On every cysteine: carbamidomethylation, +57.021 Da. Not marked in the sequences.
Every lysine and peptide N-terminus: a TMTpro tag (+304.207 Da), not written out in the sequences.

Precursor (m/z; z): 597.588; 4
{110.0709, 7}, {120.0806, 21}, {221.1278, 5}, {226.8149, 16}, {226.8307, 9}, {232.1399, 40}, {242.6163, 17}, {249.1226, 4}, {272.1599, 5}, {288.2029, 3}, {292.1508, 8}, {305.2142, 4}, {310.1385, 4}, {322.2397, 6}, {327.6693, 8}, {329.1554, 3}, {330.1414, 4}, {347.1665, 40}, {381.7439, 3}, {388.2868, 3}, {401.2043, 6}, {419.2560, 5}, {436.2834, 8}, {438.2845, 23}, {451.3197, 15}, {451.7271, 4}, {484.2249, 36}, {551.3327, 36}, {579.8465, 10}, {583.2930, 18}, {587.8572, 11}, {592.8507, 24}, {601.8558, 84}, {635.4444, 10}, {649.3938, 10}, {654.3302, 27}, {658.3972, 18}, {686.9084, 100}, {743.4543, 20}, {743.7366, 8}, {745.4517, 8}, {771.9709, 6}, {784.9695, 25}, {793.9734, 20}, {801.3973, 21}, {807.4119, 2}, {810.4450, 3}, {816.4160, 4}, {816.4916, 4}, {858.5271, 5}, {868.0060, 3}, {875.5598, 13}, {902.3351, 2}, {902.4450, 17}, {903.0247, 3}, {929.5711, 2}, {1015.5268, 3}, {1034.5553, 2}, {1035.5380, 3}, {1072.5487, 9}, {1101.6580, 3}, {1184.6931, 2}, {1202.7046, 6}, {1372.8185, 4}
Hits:
#1 RSTILPETIGLTFAVHN(deam)GR (99%)
PTMs: deamidation on N17; Molecular formula: C100[13C]7H176N28[15N]2O31; Bonds covered: 14 of 18; Species: Bdellovibrio bacteriovorus; Precursor neutral mass: 2386.323 Da
Fragment assignments: 686.9084 [b10++], 601.8558 [b8++], 232.1399 [y2], 347.1665 [y3], 484.2249 [y4], 551.3327 [b7++], 654.3302 [y6], 784.9695 [b12-H2O++], 592.8507 [b8-H2O++], 438.2845 [b5++], 801.3973 [y7], 120.0806 [Imm-F], 743.4543 [b11++], 793.9734 [b12++], 583.2930 [y5], 658.3972 [b9++], 902.4450 [y8], 242.6163 [y4++], 875.5598 [b5], 649.3938 [b3], 1072.5487 [y10], 745.4517 [b4-NH3], 292.1508 [y5++], 327.6693 [y6++], 110.0709 [Imm-H], 1202.7046 [b8], 401.2043 [y7++], 858.5271 [b5-NH3], 221.1278 [int TF-CO], 272.1599 [int TIG], 451.7271 [y8++], 305.2142 [cleaved tag], 1372.8185 [b10], 330.1414 [y3-NH3], 249.1226 [int TF], 329.1554 [y3-H2O], 381.7439 [b4++], 903.0247 [b14++], 1101.6580 [b7], 1015.5268 [y9], 1184.6931 [b8-H2O]

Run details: Digestion: trypsin. Instrument of acquisition: Orbitrap Fusion Lumos.